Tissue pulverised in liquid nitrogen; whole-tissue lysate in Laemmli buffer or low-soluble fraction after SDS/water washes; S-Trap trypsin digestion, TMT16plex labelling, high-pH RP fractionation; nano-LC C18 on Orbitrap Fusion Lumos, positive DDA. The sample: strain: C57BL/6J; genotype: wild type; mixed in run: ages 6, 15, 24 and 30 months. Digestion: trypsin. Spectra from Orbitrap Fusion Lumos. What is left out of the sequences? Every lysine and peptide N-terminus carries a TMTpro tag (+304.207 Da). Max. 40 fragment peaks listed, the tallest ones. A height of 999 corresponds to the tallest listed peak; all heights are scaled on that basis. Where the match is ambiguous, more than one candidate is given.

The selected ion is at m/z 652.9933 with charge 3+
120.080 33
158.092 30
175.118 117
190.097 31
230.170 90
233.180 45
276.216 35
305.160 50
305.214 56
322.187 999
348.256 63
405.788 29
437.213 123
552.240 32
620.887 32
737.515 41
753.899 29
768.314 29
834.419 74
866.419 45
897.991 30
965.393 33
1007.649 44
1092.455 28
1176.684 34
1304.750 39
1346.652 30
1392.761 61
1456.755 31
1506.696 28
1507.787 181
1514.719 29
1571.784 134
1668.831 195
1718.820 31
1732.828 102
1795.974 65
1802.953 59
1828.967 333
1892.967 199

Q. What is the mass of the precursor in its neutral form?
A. 1955.958 Da, where the mass equals 3 times (m/z − 1.00728).

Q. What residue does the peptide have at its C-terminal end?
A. R, arginine.

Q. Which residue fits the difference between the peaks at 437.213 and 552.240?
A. Gap of 115.027 observed, consistent with residue mass 115.027 for aspartate (D).

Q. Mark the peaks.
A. 175.12 -> y1 +R, 322.19 -> y2 +F, 437.21 -> y3 +D, 552.24 -> y4 +D, 768.31 -> y6 +DT, 737.52 -> b1 +K, 158.09 -> y1-17, 305.16 -> y2-17, 1456.76 -> b8-64, 1571.78 -> b9-64, 120.08 -> immonium F, 305.21 -> intact tag

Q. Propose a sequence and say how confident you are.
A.
1. KTGM(ox)M(ox)DTDDFR 99%

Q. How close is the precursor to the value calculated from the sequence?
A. Calc. m/z 652.9932, error +0.1 ppm.